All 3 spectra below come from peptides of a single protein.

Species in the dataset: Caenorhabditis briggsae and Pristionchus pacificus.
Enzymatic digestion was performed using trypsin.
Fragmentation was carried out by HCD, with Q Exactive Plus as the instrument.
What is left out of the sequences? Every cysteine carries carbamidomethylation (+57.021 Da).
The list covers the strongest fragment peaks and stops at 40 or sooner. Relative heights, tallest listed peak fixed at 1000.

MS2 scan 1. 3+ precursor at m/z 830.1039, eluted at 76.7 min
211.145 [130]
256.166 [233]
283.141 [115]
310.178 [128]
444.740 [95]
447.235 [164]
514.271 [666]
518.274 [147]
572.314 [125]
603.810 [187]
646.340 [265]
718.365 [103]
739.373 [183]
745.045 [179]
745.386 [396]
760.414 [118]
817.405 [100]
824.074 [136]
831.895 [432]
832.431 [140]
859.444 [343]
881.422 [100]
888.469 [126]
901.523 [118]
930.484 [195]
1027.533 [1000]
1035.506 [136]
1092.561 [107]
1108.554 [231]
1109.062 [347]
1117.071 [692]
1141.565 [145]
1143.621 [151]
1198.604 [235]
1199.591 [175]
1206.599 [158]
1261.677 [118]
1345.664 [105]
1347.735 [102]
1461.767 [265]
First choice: AAIPNAHILNQFGNPANVQAHYK
Confidence: very high
Ion assignments:
- y9, 1027.533
- y20 2+, 1117.071
- y9 2+, 514.271
- y6, 745.386
- y20-NH3 2+ isotope, 1109.062
- y7, 859.444
- y5, 646.340
- b14, 1461.767
- y11, 1198.604
- b3, 256.166
- y20-NH3 2+, 1108.554
- y8, 930.484
- y20 3+, 745.045
- y3, 447.235
- b11, 1143.621
- y4, 518.274
- y10, 1141.565
- internal-IP, 211.145
- y2, 310.178
- b11 2+, 572.314
- b9, 901.523
- internal-PNA, 283.141
- y12, 1345.664
- b13, 1347.735

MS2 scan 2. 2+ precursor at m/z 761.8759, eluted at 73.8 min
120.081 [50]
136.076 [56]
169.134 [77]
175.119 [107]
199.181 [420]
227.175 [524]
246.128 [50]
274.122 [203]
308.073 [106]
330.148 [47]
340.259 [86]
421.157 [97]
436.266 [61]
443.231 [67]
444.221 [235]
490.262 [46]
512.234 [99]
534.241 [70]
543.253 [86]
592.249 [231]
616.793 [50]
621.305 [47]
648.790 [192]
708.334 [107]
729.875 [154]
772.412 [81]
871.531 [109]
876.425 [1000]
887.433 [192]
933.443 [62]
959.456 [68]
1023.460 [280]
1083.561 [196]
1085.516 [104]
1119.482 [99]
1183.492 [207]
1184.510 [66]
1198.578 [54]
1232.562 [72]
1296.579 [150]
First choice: LILCM[Oxidation]PASMSVER
Confidence: very high
Ion assignments:
- y8, 876.425
- b2, 227.175
- a2, 199.181
- y9, 1023.460
- y10 2+, 592.249
- y10, 1183.492
- internal-LC, 274.122
- y11 2+, 648.790
- precursor-CH4SO 2+, 729.875
- y11, 1296.579
- y6, 708.334
- y1, 175.119
- internal-CM[Oxidation], 308.073
- y9 2+, 512.234
- internal-LCM[Oxidation], 421.157
- b3, 340.259
- internal-ILCM[Oxidation], 534.241
- y9-CH4SO, 959.456
- internal-LC-CO, 246.128
- y11-CH4SO 2+, 616.793
- y5, 621.305
- y4, 490.262

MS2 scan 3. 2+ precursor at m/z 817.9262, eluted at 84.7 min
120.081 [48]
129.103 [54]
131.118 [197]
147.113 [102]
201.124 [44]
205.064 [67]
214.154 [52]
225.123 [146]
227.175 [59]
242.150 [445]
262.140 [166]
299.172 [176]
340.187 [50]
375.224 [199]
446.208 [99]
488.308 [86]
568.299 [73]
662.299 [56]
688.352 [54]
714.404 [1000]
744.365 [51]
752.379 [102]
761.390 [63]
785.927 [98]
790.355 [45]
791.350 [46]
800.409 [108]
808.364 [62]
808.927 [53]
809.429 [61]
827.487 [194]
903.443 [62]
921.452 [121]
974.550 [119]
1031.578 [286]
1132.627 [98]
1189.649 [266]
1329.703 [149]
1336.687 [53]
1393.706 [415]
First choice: IQGM[Oxidation]GTGFIPEILDK
Confidence: very high
Ion assignments:
- y6, 714.404
- b2, 242.150
- y13, 1393.706
- y9, 1031.578
- y11, 1189.649
- y3, 375.224
- y7, 827.487
- b3, 299.172
- y2, 262.140
- y13-CH4SO, 1329.703
- b2-NH3, 225.123
- b9, 921.452
- y8, 974.550
- y14-H2O 2+, 752.379
- y1, 147.113
- b4, 446.208
- y10, 1132.627
- precursor-CH4SO 2+, 785.927
- y4, 488.308
- internal-PEILD, 568.299
- internal-GM[Oxidation], 205.064
- y14 2+, 761.390
- b9-H2O, 903.443
- b8, 808.364
- precursor-H2O 2+ isotope, 809.429
- internal-IL, 227.175
- y13-H2O 2+, 688.352
- y1-H2O, 129.103
- y12, 1336.687
- precursor-H2O 2+, 808.927
- a2, 214.154
- b8-CH4SO, 744.365
- internal-IPE, 340.187
- imm(F), 120.081
- b8-H2O, 790.355

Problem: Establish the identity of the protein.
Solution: Cysteine synthase (WBGene00098733, A0A2A6B6X3, Pristionchus pacificus).

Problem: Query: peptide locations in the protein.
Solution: LILCMPASMSVER (484-496), AAIPNAHILNQFGNPANVQAHYK (528-550), IQGMGTGFIPEILDK (614-628).

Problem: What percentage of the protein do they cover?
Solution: Of the 728 residues in the protein, the peptides cover 51, or 7%.